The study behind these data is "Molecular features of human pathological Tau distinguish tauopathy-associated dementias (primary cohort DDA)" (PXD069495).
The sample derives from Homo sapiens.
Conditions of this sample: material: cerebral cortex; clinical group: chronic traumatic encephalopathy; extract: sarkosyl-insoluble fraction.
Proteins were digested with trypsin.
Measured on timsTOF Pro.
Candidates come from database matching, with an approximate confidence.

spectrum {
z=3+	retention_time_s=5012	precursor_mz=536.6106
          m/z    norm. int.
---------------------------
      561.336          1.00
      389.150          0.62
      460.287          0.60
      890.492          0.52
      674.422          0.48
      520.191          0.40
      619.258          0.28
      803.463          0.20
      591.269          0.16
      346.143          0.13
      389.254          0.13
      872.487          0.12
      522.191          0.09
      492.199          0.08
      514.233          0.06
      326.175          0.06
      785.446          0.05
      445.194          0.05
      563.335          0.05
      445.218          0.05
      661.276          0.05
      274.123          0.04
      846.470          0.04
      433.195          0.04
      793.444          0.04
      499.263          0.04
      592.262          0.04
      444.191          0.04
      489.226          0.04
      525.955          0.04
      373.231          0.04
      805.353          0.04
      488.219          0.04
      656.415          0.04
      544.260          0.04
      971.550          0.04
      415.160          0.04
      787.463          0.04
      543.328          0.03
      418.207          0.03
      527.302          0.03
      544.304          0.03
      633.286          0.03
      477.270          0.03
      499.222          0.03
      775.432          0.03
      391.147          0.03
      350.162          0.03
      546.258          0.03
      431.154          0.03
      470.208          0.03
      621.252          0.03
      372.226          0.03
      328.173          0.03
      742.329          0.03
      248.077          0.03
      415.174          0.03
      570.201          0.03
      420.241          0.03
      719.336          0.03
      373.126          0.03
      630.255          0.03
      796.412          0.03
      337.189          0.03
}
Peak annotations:
y3+ +TIR: 389.254
y4+ +A: 460.287
y5+ +T: 561.336
y6+ +L: 674.422
y7+ +E: 803.463
y8+ +S: 890.492
b2+ +C[Propionamide]V: 274.123
b3+ +D: 389.150
b4+ +M: 520.191
b5+ +V: 619.258
b7+ +VS: 805.353
y3-NH3+: 372.226
y5-H2O+: 543.328
y5-NH3+: 544.304
y6-H2O+: 656.415
y7-H2O+: 785.446
y8-H2O+: 872.487
y9-H2O+: 971.550
a4+: 492.199
int(VDM): 346.143
Hits:
#1 C[Propionamide]VDMVVSELTATIR (99%)
Modified residues: propionamide on C1
Theoretical neutral mass: 1606.8059 Da
Error: +2.6 ppm
Intensity explained: 73%
Protein: Isoform 2 of Dynamin-1 (DNM1, Q05193-2)
Species: Homo sapiens
Neutral mass: 1606.810 Da